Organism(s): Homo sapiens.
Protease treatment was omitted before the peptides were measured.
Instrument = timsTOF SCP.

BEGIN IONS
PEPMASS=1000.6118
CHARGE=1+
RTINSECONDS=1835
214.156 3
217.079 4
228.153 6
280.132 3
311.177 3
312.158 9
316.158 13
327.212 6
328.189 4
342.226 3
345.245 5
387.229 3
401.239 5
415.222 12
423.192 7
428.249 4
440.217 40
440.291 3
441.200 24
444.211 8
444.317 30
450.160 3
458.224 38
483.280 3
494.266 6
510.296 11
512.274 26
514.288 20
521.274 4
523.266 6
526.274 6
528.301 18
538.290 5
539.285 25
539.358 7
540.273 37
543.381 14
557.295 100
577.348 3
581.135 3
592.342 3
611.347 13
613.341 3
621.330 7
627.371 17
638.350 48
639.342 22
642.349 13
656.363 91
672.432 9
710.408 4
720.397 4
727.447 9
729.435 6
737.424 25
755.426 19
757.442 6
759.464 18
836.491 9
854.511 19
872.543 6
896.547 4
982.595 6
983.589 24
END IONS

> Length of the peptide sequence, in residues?
Residue count: 9.

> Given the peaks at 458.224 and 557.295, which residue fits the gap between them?
That is a gap of 99.071, so it matches valine (V) (residue mass 99.068).

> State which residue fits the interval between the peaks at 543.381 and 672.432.
Spacing 129.051 -> glutamate (E), residue mass 129.043.

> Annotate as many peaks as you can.
345.245 (y3+), 444.317 (y4+), 543.381 (y5+), 672.432 (y6+), 759.464 (y7+), 872.543 (y8+), 458.224 (b4+), 557.295 (b5+), 656.363 (b6+), 755.426 (b7+), 854.511 (b8+), 440.217 (b4-H2O+), 441.200 (b4-NH3+), 539.285 (b5-H2O+), 540.273 (b5-NH3+), 638.350 (b6-H2O+), 639.342 (b6-NH3+), 737.424 (b7-H2O+), 836.491 (b8-H2O+), 214.156 (a2+), 982.595 (precursor-H2O+), 983.589 (precursor-NH3+), 217.079 (int SE), 328.189 (int EVV), 415.222 (int SEVV)

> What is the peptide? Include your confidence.
1) QISEVVVVK	high, 99%

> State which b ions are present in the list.
b4, b5, b6, b7 and b8.